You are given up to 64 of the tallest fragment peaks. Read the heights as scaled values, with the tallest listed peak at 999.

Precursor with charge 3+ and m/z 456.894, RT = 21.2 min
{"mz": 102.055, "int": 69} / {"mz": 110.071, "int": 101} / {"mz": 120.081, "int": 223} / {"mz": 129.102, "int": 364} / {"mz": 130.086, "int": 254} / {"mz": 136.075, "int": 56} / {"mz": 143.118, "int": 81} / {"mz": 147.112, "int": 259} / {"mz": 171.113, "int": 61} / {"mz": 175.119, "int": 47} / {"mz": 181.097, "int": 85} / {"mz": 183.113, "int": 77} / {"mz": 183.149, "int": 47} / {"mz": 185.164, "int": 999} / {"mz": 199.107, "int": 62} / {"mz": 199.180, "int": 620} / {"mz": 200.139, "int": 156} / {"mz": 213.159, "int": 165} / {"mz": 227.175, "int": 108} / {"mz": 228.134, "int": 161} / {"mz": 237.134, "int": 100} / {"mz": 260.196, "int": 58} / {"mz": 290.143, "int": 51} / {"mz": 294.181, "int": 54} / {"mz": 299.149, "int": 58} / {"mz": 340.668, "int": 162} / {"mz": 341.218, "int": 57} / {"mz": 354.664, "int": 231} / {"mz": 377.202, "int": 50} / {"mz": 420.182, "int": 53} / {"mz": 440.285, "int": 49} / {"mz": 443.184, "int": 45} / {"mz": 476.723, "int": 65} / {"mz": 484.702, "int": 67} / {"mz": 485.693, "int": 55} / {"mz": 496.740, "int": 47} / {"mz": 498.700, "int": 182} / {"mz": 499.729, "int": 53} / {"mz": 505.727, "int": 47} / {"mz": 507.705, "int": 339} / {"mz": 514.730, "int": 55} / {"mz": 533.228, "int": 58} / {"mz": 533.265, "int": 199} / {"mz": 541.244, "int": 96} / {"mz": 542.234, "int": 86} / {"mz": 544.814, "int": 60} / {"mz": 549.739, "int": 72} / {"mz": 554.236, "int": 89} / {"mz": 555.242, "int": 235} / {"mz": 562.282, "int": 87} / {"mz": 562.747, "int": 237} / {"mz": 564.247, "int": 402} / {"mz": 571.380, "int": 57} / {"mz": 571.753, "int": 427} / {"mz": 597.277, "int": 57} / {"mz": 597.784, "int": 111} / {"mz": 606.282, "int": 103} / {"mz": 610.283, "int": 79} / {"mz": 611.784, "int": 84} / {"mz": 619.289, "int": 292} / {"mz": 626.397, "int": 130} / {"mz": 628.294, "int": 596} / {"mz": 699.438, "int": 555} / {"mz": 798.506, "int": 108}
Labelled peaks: 147.112 (y1) | 377.202 (y3) | 562.282 (y5) | 514.730 (y9++) | 571.753 (y10++) | 628.294 (y11++) | 227.175 (b2) | 341.218 (b3) | 129.102 (y1-H2O) | 130.086 (y1-NH3) | 505.727 (y9-H2O++) | 562.747 (y10-H2O++) | 619.289 (y11-H2O++) | 199.180 (a2) | 102.055 (Imm-E)
Interpretation: LLNLSEVANTEK with a calcium ion in place of two protons (+37.947 Da) (unlocalised)
Assignment confidence: probable
Other possibilities: -
Protein: Pyrophosphate--fructose 6-phosphate 1-phosphotransferase (pfp, A3DCA6) | Residues: 353-364 | Taxon: Acetivibrio thermocellus

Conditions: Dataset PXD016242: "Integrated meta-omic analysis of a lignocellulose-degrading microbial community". Conditions of this sample: organism: SEM1b microbial consortium (Ruminiclostridium thermocellum, Coprothermobacter proteolyticus, Methanothermobacter thermautotrophicus and others); material: cells from culture; medium: spruce cellulose medium; time: 18 h. The enzyme used for digestion was trypsin. The fragmentation method was HCD, and the measurements were made on Q Exactive.